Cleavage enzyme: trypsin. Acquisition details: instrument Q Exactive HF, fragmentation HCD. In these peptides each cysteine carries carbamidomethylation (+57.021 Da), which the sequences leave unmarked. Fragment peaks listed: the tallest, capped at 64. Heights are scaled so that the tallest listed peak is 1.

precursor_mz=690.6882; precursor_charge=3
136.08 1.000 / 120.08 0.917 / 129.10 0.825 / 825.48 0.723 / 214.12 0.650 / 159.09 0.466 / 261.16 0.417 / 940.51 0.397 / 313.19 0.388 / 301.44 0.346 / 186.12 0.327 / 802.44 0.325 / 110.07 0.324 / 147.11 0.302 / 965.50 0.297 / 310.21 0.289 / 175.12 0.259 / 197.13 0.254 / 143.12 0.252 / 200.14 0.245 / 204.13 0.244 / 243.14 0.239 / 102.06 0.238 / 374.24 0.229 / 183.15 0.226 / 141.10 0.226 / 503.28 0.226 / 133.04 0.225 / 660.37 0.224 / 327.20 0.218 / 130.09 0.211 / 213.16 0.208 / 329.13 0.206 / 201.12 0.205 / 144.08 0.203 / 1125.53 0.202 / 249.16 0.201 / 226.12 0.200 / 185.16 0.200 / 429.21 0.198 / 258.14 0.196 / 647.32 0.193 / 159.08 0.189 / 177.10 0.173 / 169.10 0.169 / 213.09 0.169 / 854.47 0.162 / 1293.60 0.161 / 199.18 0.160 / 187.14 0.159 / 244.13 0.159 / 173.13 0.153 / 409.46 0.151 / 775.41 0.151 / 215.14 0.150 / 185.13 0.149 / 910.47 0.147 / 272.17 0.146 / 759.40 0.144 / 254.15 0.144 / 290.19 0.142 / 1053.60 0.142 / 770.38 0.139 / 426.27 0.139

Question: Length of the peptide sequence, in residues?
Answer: Residue count: 17.

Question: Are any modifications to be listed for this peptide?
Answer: No, nothing to report.

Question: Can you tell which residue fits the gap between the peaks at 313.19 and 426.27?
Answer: Here the gap is 113.08, a match for leucine or isoleucine (L/I) with its residue mass of 113.08.

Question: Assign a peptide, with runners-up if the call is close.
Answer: VNVLYSTPACYLWELNK
Chance of being right: 90%
Other contenders: none close

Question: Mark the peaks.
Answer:
Y immonium: 136.08
y1-H2O: 129.10
b2: 214.12
W immonium: 159.09
y2: 261.16
b3: 313.19
a2: 186.12
y6: 802.44
y1: 147.11
y7: 965.50
y4-H2O++: 243.14
E immonium: 102.06
y3: 374.24
y4: 503.28
C(cam) immonium: 133.04
int NVL: 327.20
y1-NH3: 130.09
int PAC: 329.13
y8: 1125.53
int LWE: 429.21
y10++: 647.32
y2-NH3: 244.13
b7-H2O: 759.40
b4: 426.27

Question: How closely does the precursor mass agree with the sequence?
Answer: From the calculated m/z, 690.6837, an error of +6.5 ppm follows.

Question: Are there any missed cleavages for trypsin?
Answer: No missed sites.

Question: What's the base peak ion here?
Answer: m/z 136.08 is labelled Y immonium, which refers to the immonium ion of tyrosine.